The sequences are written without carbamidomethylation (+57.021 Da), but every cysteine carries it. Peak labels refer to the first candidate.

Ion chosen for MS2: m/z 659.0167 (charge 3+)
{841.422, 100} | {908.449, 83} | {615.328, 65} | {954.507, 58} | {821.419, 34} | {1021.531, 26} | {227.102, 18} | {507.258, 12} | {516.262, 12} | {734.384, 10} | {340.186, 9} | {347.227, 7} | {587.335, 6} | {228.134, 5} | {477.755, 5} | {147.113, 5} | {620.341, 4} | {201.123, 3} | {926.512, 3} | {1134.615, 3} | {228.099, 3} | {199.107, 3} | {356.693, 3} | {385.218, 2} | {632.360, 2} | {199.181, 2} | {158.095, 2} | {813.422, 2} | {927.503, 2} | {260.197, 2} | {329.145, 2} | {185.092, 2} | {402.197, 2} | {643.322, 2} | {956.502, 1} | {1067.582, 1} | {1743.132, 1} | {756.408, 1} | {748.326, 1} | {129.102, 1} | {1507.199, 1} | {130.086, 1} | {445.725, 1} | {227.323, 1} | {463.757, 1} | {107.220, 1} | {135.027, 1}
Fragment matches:
y1-H2O 129.102
y1-NH3 130.086
y1 147.113
PE-CO internal 199.107
LS internal 201.123
PE internal 227.102
NL internal 228.134
y2 260.197
PEL internal 340.186
y3 347.227
b6 2+ 356.693
b3 385.218
LSSN internal 402.197
y8-H2O 2+ 445.725
b8 2+ 477.755
y4 507.258
b4 516.262
a5 587.335
b5 615.328
y5 620.341
y6 734.384
a7 813.422
y7 821.419
b7 841.422
y8 908.449
a8 926.512
b8 954.507
y9 1021.531
b9 1067.582
y10 1134.615
Rank 1: RIDMVPELLSSNLCSLK (99%)
PTMs: only the fixed ones; Elemental formula: C84H147N23O27S2; Precursor mass error: +0.2 ppm; Explained intensity: 94%; Bonds covered: 14 of 16; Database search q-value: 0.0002; Source protein: Exosome complex exonuclease RRP44 (DIS3, Q9Y2L1); Taxon: Homo sapiens; Measured neutral mass: 1974.028 Da

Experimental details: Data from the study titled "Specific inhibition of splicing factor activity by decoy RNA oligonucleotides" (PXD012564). This sample is of Homo sapiens origin. Recorded for this sample: strain: HEK293; material: nuclear extract; extract: biotinylated RNA oligonucleotide pull-down. Digestion was done with trypsin. Run on Q Exactive. Fragments with a clear isotope pattern were recalculated as singly charged ions.